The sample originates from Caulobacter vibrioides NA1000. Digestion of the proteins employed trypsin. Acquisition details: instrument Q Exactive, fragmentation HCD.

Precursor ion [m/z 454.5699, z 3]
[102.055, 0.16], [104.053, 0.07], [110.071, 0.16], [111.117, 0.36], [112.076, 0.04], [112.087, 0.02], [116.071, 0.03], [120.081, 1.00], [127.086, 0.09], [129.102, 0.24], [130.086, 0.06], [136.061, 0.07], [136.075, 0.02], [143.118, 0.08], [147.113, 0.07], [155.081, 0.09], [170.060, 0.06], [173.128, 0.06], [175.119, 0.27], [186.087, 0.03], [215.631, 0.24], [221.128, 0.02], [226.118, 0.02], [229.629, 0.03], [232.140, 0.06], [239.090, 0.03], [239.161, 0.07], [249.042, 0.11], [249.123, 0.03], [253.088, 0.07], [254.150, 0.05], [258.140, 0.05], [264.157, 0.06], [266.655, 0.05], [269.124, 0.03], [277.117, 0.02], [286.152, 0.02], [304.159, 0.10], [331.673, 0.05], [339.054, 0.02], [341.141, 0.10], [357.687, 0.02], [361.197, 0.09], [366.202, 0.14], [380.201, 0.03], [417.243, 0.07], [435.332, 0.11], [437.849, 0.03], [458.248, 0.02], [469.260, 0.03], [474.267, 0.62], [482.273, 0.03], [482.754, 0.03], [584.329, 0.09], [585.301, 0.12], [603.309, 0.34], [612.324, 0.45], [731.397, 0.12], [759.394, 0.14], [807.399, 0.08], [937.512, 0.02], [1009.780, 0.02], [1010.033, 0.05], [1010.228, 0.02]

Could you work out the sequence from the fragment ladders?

Converting the precursor at m/z 454.5699 (3+) to neutral mass gives 1360.688 Da.

y ions, from the C-terminus, starting at water plus a proton (19.018):
y1 175.119: +156.101 = R
y2 304.159: +129.040 = E
y3 417.243: +113.084 = L/I
y4 474.267: +57.024 = G
y5 603.309: +129.042 = E
y7 807.399: +204.090 = perhaps F + G (order unknown)
From the last y ion up to MH+: 554.30 = residues not identified by this step

b ions read from the N-terminal end; the starting point is a proton (1.007):
b? 361.197: +360.190 = residues not identified by this step
b? 458.248: +97.051 = P
b? 612.324: +154.076 = perhaps G + P (order unknown)
b? 759.394: +147.070 = F

Between the cleavages of b 458.248 and y 807.399, by the precursor mass: 97.06 = P
Between the cleavages of b 612.324 and y 807.399, by the precursor mass: 57.02 = G

These singly charged ions give only part of the sequence: {360.190}PPGFEGLER. L is written for L/I.

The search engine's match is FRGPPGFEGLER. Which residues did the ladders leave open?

- FRG: calculated 360.191, observed 360.190
Total: 1360.689 Da calculated, 1360.688 Da from the precursor.

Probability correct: 0.99
Annotated peaks:
120.081 → F immonium
474.267 → y4
612.324 → b6
603.309 → y5
175.119 → y1
102.055 → E immonium
759.394 → b7
585.301 → y5-H2O
731.397 → a7
304.159 → y2
584.329 → a6
361.197 → b3
127.086 → int(GP-CO)
155.081 → int(GP)
807.399 → y7
417.243 → y3
249.123 → int(FE-CO)
229.629 → b4^2+
380.201 → b7^2+
286.152 → y2-H2O
112.087 → R-NH3 immonium
277.117 → int(FE)
458.248 → b4